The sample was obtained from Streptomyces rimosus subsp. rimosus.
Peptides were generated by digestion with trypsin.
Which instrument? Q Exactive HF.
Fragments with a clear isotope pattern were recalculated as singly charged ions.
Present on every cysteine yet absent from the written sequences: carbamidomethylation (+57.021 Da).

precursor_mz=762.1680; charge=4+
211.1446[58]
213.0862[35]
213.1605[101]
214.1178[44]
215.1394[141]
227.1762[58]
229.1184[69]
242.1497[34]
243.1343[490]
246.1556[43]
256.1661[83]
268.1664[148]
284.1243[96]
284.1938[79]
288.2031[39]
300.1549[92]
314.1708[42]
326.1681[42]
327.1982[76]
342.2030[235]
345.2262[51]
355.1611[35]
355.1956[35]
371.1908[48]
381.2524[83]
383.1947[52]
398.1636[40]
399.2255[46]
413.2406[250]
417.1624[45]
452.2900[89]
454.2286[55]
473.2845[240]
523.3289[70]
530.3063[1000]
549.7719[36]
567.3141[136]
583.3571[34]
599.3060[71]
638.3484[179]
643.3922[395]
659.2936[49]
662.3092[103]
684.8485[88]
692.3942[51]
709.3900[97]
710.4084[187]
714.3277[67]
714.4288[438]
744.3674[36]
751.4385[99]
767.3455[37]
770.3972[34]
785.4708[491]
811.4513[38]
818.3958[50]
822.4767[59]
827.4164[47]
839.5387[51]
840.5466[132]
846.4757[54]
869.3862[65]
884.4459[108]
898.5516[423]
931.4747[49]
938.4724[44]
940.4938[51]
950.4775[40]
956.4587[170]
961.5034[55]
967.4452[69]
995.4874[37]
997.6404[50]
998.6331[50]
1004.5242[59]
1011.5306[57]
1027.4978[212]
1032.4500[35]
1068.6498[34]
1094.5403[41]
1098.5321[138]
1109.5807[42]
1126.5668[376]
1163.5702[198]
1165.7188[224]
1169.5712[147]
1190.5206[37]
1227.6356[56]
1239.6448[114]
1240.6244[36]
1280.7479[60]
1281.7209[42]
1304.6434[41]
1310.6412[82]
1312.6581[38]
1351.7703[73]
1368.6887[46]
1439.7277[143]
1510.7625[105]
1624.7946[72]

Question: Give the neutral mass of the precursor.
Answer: It comes to 3044.643 Da, via (m/z − 1.00728) × 4.

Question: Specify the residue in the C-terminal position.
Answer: Arginine, i.e. R.

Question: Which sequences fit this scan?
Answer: LEVAPSITEADLEAAALADPAVLAALGGAGIR (secure)

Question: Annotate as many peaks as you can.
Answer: 213.0862 (DP internal) | 213.1605 (VL internal) | 214.1178 (AAA internal) | 215.1394 (a2+) | 229.1184 (EV internal) | 242.1497 (ALG internal) | 243.1343 (b2+) | 256.1661 (AAL internal) | 268.1664 (VAP internal) | 284.1243 (ADP internal) | 288.2031 (y2+) | 300.1549 (EVA internal) | 314.1708 (LEA internal) | 342.2030 (b3+) | 345.2262 (y3+) | 355.1611 (ADPA internal) | 355.1956 (VAPS internal) | 371.1908 (ALAD internal) | 381.2524 (PAVL internal) | 383.1947 (DPAV internal) | 399.2255 (PSIT internal) | 413.2406 (b4+) | 417.1624 (TEAD internal) | 452.2900 (PAVLA internal) | 473.2845 (y5+) | 530.3063 (y6+) | 583.3571 (y13++) | 599.3060 (PSITEA internal) | 643.3922 (y7+) | 692.3942 (b7-H2O+) | 710.4084 (b7+) | 714.4288 (y8+) | 785.4708 (y9+) | 811.4513 (b8+) | 898.5516 (y10+) | 940.4938 (b9+) | 1011.5306 (b10+) | 1068.6498 (y12+) | 1109.5807 (y24-NH3++) | 1126.5668 (b11+) | 1165.7188 (y13+) | 1239.6448 (b12+) | 1280.7479 (y14+) | 1351.7703 (y15+) | 1368.6887 (b13+) | 1439.7277 (b14+) | 1510.7625 (b15+)

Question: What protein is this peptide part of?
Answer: Leucine--tRNA ligase (leuS, A0ABY3Z6D1), residues 916 to 947.

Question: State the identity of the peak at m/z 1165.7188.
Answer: You are looking at y13+ at m/z 1165.7188, which corresponds to the last 13 residues (PAVLAALGGAGIR), charge 1+.

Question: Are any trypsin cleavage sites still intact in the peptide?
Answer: Zero.